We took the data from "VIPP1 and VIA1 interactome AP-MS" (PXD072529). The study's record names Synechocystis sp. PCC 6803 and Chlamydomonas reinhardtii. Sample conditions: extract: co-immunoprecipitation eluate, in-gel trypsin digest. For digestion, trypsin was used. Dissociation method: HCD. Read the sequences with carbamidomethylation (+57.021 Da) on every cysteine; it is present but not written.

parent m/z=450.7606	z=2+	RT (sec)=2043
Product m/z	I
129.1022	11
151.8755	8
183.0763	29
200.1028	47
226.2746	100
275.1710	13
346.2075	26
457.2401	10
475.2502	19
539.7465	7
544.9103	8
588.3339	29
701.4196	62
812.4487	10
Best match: AQLLEAGAK
Confidence: 0.99
Modified residues: none; Formula: C39H69N11O13; Calculated monoisotopic mass: 899.5076 Da; Mass error: -1.1 ppm; Explained intensity: 68%; Backbone bonds with an ion: 5 of 8; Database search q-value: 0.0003
Labelled peaks: {"y3": 275.1710, "y4": 346.2075, "y5": 475.2502, "y6": 588.3339, "y7": 701.4196, "b2": 200.1028, "y1-18": 129.1022, "y5-18": 457.2401, "y8-17": 812.4487, "b2-17": 183.0763}